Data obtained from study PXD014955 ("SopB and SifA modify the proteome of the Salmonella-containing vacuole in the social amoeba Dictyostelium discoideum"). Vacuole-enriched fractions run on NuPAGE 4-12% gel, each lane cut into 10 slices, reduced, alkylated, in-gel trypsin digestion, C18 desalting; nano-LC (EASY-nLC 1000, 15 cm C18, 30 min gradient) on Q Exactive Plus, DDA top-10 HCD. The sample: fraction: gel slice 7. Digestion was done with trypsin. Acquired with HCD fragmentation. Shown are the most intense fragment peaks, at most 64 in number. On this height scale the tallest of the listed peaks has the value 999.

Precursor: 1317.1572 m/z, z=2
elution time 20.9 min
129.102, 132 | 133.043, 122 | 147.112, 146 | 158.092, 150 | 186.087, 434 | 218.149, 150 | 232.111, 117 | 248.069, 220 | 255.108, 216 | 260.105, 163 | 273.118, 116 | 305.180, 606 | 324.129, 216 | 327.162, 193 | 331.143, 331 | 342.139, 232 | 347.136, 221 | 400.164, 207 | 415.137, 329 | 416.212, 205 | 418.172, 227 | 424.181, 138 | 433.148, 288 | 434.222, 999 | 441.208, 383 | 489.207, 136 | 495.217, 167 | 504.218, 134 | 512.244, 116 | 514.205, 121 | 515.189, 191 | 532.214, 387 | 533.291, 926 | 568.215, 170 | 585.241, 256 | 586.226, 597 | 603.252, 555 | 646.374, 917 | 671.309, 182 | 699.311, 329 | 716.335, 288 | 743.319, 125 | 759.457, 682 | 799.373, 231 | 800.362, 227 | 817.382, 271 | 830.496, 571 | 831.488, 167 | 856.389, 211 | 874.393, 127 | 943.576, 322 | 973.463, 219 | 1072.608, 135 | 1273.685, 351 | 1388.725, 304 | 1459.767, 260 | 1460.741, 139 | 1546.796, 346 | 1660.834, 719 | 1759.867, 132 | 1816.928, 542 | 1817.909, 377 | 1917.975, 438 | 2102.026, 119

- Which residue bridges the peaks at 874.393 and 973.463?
  A difference of 99.070 is observed; it matches valine (V), residue mass 99.068.

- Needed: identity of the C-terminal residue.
  K = lysine.

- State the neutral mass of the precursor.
  2632.300 Da, from (m/z − 1.00728) × 2.

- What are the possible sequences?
  NASC[Carbamidomethyl]VALTGVNSADSNELALLVESAK
Match confidence: 99%

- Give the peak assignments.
  129.102 (y1-H2O) | 133.043 (imm(C(cam))) | 147.112 (y1) | 158.092 (a2) | 186.087 (b2) | 218.149 (y2) | 232.111 (int C[Carbamidomethyl]V-CO) | 248.069 (int SC[Carbamidomethyl]) | 255.108 (b3-H2O) | 260.105 (int C[Carbamidomethyl]V) | 273.118 (b3) | 305.180 (y3) | 331.143 (int C[Carbamidomethyl]VA) | 347.136 (int SC[Carbamidomethyl]V) | 415.137 (b4-H2O) | 416.212 (y4-H2O) | 418.172 (int ASC[Carbamidomethyl]V) | 433.148 (b4) | 434.222 (y4) | 504.218 (a5) | 514.205 (b5-H2O) | 515.189 (b5-NH3) | 532.214 (b5) | 533.291 (y5) | 585.241 (b6-H2O) | 586.226 (b6-NH3) | 603.252 (b6) | 646.374 (y6) | 699.311 (b7-NH3) | 716.335 (b7) | 759.457 (y7) | 799.373 (b8-H2O) | 800.362 (b8-NH3) | 817.382 (b8) | 830.496 (y8) | 856.389 (b9-H2O) | 874.393 (b9) | 943.576 (y9) | 973.463 (b10) | 1072.608 (y10) | 1273.685 (y12) | 1388.725 (y13) | 1459.767 (y14) | 1546.796 (y15) | 1660.834 (y16) | 1816.928 (y18) | 1917.975 (y19)